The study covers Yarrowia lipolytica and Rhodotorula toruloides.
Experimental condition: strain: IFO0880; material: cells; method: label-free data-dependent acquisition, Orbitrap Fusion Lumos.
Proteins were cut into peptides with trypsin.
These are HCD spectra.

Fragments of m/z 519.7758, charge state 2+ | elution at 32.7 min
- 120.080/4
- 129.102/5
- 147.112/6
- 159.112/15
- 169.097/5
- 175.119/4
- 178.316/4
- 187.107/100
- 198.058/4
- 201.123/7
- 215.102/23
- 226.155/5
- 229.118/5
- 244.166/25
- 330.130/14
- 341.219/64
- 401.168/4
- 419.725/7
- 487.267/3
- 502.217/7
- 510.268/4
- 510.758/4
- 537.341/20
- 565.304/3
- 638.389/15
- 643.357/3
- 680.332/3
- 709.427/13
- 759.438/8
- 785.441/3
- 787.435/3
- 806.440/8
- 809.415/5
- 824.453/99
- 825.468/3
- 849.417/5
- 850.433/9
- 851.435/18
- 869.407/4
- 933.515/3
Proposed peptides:
- DVDATPVPPK, probability 0.99
Mods: none
Elemental formula: C46H75N11O16
Precursor error: -2.2 ppm
Intensity explained: 75%
Cleavages seen: 7 of 9
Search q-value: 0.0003
Ions assigned: y1+ = 147.112, y2+ = 244.166, y3+ = 341.219, y5+ = 537.341, y6+ = 638.389, y7+ = 709.427, y8+ = 824.453, b2+ = 215.102, b3+ = 330.130, b4+ = 401.168, b5+ = 502.217, y1-H2O+ = 129.102, y2-H2O+ = 226.155, y8-H2O+ = 806.440, b7-H2O+ = 680.332, a2+ = 187.107